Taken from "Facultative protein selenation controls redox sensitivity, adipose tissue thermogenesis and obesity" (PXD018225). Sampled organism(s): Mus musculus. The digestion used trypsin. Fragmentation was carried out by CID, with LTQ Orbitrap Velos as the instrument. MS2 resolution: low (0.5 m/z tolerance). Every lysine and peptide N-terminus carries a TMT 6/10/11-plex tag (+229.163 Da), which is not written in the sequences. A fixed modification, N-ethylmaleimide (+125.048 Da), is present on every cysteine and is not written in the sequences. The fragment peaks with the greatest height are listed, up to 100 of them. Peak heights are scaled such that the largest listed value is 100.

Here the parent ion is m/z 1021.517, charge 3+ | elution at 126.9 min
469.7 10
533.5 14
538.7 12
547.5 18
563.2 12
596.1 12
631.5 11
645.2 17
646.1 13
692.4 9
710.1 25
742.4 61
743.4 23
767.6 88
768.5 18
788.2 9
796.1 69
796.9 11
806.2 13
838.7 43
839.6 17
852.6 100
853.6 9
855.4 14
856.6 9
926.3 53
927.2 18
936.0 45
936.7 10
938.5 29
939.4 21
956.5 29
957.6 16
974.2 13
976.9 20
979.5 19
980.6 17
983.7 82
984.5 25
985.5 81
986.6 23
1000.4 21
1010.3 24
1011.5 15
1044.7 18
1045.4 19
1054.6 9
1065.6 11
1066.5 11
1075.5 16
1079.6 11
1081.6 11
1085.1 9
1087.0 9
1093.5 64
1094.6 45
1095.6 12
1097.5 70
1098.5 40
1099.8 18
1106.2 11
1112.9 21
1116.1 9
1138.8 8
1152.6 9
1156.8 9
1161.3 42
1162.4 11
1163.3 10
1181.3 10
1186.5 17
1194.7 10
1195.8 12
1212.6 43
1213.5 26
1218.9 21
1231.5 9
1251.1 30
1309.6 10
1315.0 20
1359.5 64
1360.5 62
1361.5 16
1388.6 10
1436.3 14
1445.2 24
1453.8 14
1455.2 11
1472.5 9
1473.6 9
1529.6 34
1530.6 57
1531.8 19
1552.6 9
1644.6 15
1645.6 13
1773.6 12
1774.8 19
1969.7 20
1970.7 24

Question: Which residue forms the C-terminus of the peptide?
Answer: Arginine (R).

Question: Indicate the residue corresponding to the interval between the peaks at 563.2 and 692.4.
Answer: Observed difference: 129.2. Matching residue: glutamate (E). Residue mass: 129.0.

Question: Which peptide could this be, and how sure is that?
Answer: FHLDLTHPVEDGIFDSGNFEQFLR
Est. probability: 99%

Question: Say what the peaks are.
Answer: b13++ = 852.6 | b11++ = 767.6 | b15++ = 983.7 | y17++ = 985.5 | y9+ = 1097.5 | b12++ = 796.1 | y11+ = 1359.5 | b7+ = 1093.5 | y11+ M+1 = 1360.5 | b4+ = 742.4 | b14++ = 926.3 | b7+ M+1 = 1094.6 | y10+ = 1212.6 | y20++ = 1161.3 | y9+ M+1 = 1098.5 | y13+ = 1529.6 | b20++ = 1251.1 | b6+ = 956.5 | y10+ M+1 = 1213.5 | b10++ = 710.1 | b23++ = 1445.2 | y8+ = 1010.3 | b4+ M+1 = 743.4 | b19++ = 1186.5 | b9++ = 645.2 | b7-H2O+ = 1075.5 | b6+ M+1 = 957.6 | y8+ M+1 = 1011.5 | y14+ = 1644.6 | b5+ = 855.4 | y14+ M+1 = 1645.6 | y4+ = 563.2 | b8++ = 596.1 | y15+ = 1773.6 | a7+ = 1065.6 | b22++ = 1388.6 | y5+ = 692.4 | b5+ M+1 = 856.6

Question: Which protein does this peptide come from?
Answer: Ribosomal protein eL22-like 1 (Rpl22l1, Q9D7S7), residues 16 to 39.